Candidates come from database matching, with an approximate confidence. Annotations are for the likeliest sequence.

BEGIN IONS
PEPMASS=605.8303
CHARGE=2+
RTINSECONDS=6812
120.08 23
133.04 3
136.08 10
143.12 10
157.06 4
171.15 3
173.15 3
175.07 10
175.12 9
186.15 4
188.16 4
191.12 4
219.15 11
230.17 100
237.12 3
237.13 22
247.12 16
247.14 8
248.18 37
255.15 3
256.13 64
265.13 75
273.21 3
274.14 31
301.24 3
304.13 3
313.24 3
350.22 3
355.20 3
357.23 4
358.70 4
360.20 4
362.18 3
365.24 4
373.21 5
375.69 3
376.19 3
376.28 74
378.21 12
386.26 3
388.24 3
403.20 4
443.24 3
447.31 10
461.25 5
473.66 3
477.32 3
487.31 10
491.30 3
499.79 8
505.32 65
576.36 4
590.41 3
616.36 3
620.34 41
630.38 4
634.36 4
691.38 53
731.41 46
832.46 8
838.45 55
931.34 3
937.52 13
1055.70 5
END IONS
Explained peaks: 230.17 intact tag, 376.28 y1, 505.32 y2, 256.13 b3-H2O, 838.45 y5, 691.38 y4, 620.34 y3, 274.14 b3, 120.08 immonium F, 937.52 y6, 219.15 internal VF-CO, 175.07 b2, 487.31 y2-H2O, 247.14 internal VF, 373.21 b4, 157.06 b2-H2O, 355.20 b4-H2O
Possible identities:
1) SSVVFADEK[TMT6plex] (confidence 99%)
Modified residues: a TMT 6/10/11-plex tag on K9
Molecular formula: C51[13C]4H88N11[15N]O18
Mass error: +1.4 ppm
Matched intensity: 60%
Backbone bonds with an ion: 7 of 8
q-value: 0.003
From protein: Dedicator of cytokinesis protein 2 (DOCK2, Q92608)
Taxon: Homo sapiens
Neutral mass: 1209.646 Da
Residues the ladder does not order: none

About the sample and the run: Sample: Homo sapiens. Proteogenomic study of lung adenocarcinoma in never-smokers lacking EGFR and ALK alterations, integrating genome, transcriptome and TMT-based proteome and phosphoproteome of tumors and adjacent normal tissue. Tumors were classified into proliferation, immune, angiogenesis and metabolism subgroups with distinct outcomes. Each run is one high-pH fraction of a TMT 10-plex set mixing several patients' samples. Digestion protease: trypsin. MS instrument: Q Exactive | fragmentation: HCD.